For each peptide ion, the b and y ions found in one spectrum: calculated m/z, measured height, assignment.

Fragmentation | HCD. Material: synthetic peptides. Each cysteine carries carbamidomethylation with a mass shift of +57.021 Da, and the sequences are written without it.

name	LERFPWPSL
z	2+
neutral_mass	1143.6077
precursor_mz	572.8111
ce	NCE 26
132.1019; 2 [y(1)]
219.1339; 4 [y(2)]
243.1339; 2 [b(2)]
273.6554; 1 [b(4) 2+]
316.1867; 60 [y(3)]
322.1818; 2 [b(5) 2+]
399.2350; 3 [b(3)]
415.2214; 10 [b(6) 2+]
463.7478; 18 [b(7) 2+]
502.2660; 2 [y(4)]
507.2638; 9 [b(8) 2+]
516.2691; 1 [y(8) 2+]
546.3035; 5 [b(4)]
599.3188; 1 [y(5)]
643.3562; 3 [b(5)]
746.3872; 1 [y(6)]
829.4355; 100 [b(6)]
902.4883; 4 [y(7)]
1013.5203; 5 [b(8)]
1031.5309; 2 [y(8)]
//

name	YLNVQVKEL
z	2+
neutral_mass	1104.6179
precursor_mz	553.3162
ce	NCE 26
132.1019; 11 [y(1)]
261.1445; 4 [y(2)]
277.1547; 43 [b(2)]
389.2395; 30 [y(3)]
391.1976; 30 [b(3)]
415.2425; 5 [y(7) 2+]
471.7846; 4 [y(8) 2+]
487.7689; 10 [b(8) 2+]
488.3079; 16 [y(4)]
490.2660; 9 [b(4)]
616.3665; 27 [y(5)]
618.3246; 7 [b(5)]
715.4349; 22 [y(6)]
717.3930; 9 [b(6)]
829.4778; 100 [y(7)]
845.4880; 2 [b(7)]
942.5618; 13 [y(8)]
974.5306; 12 [b(8)]
//

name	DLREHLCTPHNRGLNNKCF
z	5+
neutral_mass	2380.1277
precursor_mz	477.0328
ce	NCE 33
166.0863; 100 [y(1)]
229.1183; 7 [b(2)]
326.1169; 25 [y(2)]
326.1641; 36 [b(5) 2+]
382.7061; 16 [b(6) 2+]
385.2194; 6 [b(3)]
398.1945; 3 [y(6) 2+]
420.5365; 7 [b(10) 3+]
420.5403; 7 [y(10) 3+]
452.8912; 5 [y(11) 3+]
462.7214; 23 [b(7) 2+]
513.2453; 11 [b(8) 2+]
514.2620; 12 [b(4)]
529.5917; 4 [b(13) 3+]
539.9173; 3 [y(13) 3+]
561.7717; 13 [b(9) 2+]
561.7773; 13 [y(9) 2+]
567.2864; 16 [b(14) 3+]
577.6120; 3 [y(14) 3+]
605.3007; 26 [b(15) 3+]
630.3011; 12 [b(10) 2+]
630.3068; 12 [y(10) 2+]
643.3150; 12 [b(16) 3+]
651.3209; 32 [b(5)]
678.8331; 11 [y(11) 2+]
686.0133; 3 [b(17) 3+]
729.3569; 5 [y(12) 2+]
764.4050; 6 [b(6)]
//

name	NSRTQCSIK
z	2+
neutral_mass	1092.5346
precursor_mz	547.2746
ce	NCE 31
147.1128; 100 [y(1)]
260.1969; 24 [y(2)]
347.2289; 14 [y(3)]
358.1833; 9 [b(3)]
374.1638; 18 [b(6) 2+]
417.6798; 12 [b(7) 2+]
490.2531; 5 [y(8) 2+]
507.2596; 10 [y(4)]
587.2896; 20 [b(5)]
736.3658; 12 [y(6)]
747.3203; 23 [b(6)]
834.3523; 85 [b(7)]
947.4363; 94 [b(8)]
//

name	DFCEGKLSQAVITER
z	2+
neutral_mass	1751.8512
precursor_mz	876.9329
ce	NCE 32
175.1190; 25 [y(1)]
263.1026; 13 [b(2)]
304.1616; 6 [y(2)]
405.2092; 25 [y(3)]
423.1333; 26 [b(3)]
518.2933; 26 [y(4)]
552.1759; 6 [b(4)]
572.8379; 7 [y(10) 2+]
601.3486; 15 [y(11) 2+]
609.1973; 6 [b(5)]
617.3617; 16 [y(5)]
665.8699; 5 [y(12) 2+]
688.3988; 25 [y(6)]
737.2923; 3 [b(6)]
745.8852; 30 [y(13) 2+]
816.4574; 20 [y(7)]
819.4194; 24 [y(14) 2+]
850.3763; 22 [b(7)]
903.4894; 100 [y(8)]
937.4084; 4 [b(8)]
1016.5735; 99 [y(9)]
1065.4669; 2 [b(9)]
1136.5040; 3 [b(10)]
1144.6685; 18 [y(10)]
1201.6899; 55 [y(11)]
1235.5725; 4 [b(11)]
1330.7325; 25 [y(12)]
1348.6566; 4 [b(12)]
1490.7632; 8 [y(13)]
1578.7468; 1 [b(14)]
//

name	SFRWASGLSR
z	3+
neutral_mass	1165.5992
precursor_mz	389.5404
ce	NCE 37
175.1190; 85 [y(1)]
188.1212; 3 [y(3) 2+]
196.1080; 2 [b(3) 2+]
235.1077; 11 [b(2)]
262.1510; 84 [y(2)]
324.6663; 2 [b(5) 2+]
375.2350; 31 [y(3)]
391.2088; 87 [b(3)]
432.2565; 100 [y(4)]
466.7567; 20 [y(8) 2+]
519.2885; 98 [y(5)]
540.2909; 14 [y(9) 2+]
577.2881; 20 [b(4)]
590.3256; 21 [y(6)]
648.3253; 12 [b(5)]
776.4050; 10 [y(7)]
792.3787; 4 [b(7)]
//

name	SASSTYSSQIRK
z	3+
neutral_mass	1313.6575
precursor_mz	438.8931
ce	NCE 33
147.1128; 6 [y(1)]
159.0764; 60 [b(2)]
208.6526; 1 [y(3) 2+]
246.1084; 5 [b(3)]
272.6819; 1 [y(4) 2+]
303.2139; 12 [y(2)]
316.1979; 5 [y(5) 2+]
359.7140; 12 [y(6) 2+]
416.2980; 14 [y(3)]
441.2456; 26 [y(7) 2+]
491.7694; 22 [y(8) 2+]
535.2855; 16 [y(9) 2+]
544.3566; 15 [y(4)]
578.8015; 18 [y(10) 2+]
631.3886; 44 [y(5)]
718.4206; 100 [y(6)]
881.4839; 47 [y(7)]
982.5316; 16 [y(8)]
1069.5636; 3 [y(9)]
//

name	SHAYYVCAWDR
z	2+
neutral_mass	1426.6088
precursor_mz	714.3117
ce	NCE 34
175.1190; 27 [y(1)]
225.0982; 100 [b(2)]
290.1459; 2 [y(2)]
296.1353; 52 [b(3)]
354.1501; 3 [y(5) 2+]
441.1842; 1 [b(7) 2+]
459.1987; 12 [b(4)]
476.2252; 2 [y(3)]
547.2623; 5 [y(4)]
622.2620; 3 [b(5)]
670.7957; 4 [y(10) 2+]
707.2930; 12 [y(5)]
721.3304; 2 [b(6)]
806.3614; 17 [y(6)]
952.3982; 2 [b(8)]
969.4247; 29 [y(7)]
1132.4880; 47 [y(8)]
1203.5251; 70 [y(9)]
//

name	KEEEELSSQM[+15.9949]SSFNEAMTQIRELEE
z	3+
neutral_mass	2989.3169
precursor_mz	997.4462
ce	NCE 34
148.0604; 56 [y(1)]
258.1448; 13 [b(2)]
277.1030; 16 [y(2)]
387.1874; 9 [b(3)]
516.2300; 31 [b(4)]
604.2610; 29 [b(10) 2+]
645.2726; 35 [b(5)]
675.3308; 100 [y(5)]
758.3567; 75 [b(6)]
788.4149; 72 [y(6)]
845.3887; 45 [b(7)]
886.3700; 25 [b(15) 2+]
916.4734; 52 [y(7)]
932.4207; 18 [b(8)]
1017.5211; 87 [y(8)]
1060.4794; 20 [b(9)]
1148.5616; 68 [y(9)]
1207.5148; 14 [b(10)]
1219.5988; 56 [y(10)]
1348.6414; 16 [y(11)]
1462.6842; 20 [y(12)]
//

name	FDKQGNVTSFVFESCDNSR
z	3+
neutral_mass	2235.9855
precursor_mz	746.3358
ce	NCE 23
175.1190; 20 [y(1)]
434.1667; 6 [y(7) 2+]
489.2380; 9 [b(9) 2+]
491.2209; 10 [y(4)]
507.7009; 29 [y(8) 2+]
557.2351; 6 [y(9) 2+]
562.7722; 21 [b(10) 2+]
612.3064; 27 [b(11) 2+]
630.7693; 6 [y(10) 2+]
651.2515; 56 [y(5)]
685.8406; 18 [b(12) 2+]
690.3206; 10 [b(6)]
738.2835; 100 [y(6)]
750.3619; 23 [b(13) 2+]
793.8779; 9 [b(14) 2+]
867.3261; 57 [y(7)]
977.4687; 21 [b(9)]
1014.3945; 89 [y(8)]
1113.4629; 20 [y(9)]
1124.5371; 9 [b(10)]
1223.6055; 19 [b(11)]
//

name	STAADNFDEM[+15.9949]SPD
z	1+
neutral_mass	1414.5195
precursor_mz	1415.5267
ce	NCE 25
231.0975; 15 [y(2)]
318.1296; 9 [y(3)]
446.1881; 8 [b(5)]
465.1650; 17 [y(4)]
560.2311; 11 [b(6)]
594.2076; 12 [y(5)]
707.2995; 35 [b(7)]
709.2345; 18 [y(6)]
822.3264; 40 [b(8)]
856.3029; 19 [y(7)]
951.3690; 44 [b(9)]
970.3458; 23 [y(8)]
1085.3728; 14 [y(9)]
1098.4044; 55 [b(10)]
1156.4099; 14 [y(10)]
1185.4364; 100 [b(11)]
1227.4470; 15 [y(11)]
//

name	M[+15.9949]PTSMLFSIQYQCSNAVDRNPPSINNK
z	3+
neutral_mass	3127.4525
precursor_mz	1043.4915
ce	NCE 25
245.0954; 58 [b(2)]
346.1431; 29 [b(3)]
375.1987; 28 [y(3)]
520.2858; 25 [y(9) 2+]
564.2156; 36 [b(5)]
677.2997; 44 [b(6)]
769.4203; 41 [y(7)]
843.4048; 32 [y(15) 2+]
907.4341; 31 [y(16) 2+]
988.9658; 41 [y(17) 2+]
1052.9951; 72 [y(18) 2+]
1109.5371; 32 [y(19) 2+]
1153.0531; 94 [y(20) 2+]
1226.5873; 100 [y(21) 2+]
1348.6497; 35 [y(23) 2+]
1443.6647; 56 [b(12)]
//

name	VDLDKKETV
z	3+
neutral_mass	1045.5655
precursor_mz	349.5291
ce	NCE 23
118.0863; 6 [y(1)]
215.1026; 4 [b(2)]
219.1339; 5 [y(2)]
360.2003; 3 [y(6) 2+]
416.7424; 24 [y(7) 2+]
465.2505; 7 [b(8) 2+]
474.2558; 100 [y(8) 2+]
604.3665; 3 [y(5)]
719.3934; 13 [y(6)]
//

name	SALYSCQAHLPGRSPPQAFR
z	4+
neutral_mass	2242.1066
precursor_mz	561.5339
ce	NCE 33
159.0764; 33 [b(2)]
175.1190; 9 [y(1)]
272.1605; 15 [b(3)]
322.1874; 2 [y(2)]
358.1979; 3 [y(6) 2+]
454.9178; 3 [y(12) 3+]
508.2752; 3 [y(9) 2+]
521.2831; 3 [y(4)]
556.8016; 77 [y(10) 2+]
574.6266; 24 [y(15) 3+]
574.9509; 25 [b(16) 3+]
603.6373; 100 [y(16) 3+]
613.3436; 30 [y(11) 2+]
618.3358; 3 [y(5)]
657.9917; 92 [y(17) 3+]
681.8731; 40 [y(12) 2+]
690.3389; 7 [b(19) 3+]
695.6864; 30 [y(18) 3+]
715.3886; 7 [y(6)]
717.3917; 41 [y(13) 2+]
719.3655; 2 [y(19) 3+]
781.4210; 30 [y(14) 2+]
802.4206; 6 [y(7)]
861.4363; 19 [y(15) 2+]
861.9227; 18 [b(16) 2+]
904.9523; 44 [y(16) 2+]
986.4839; 6 [y(17) 2+]
//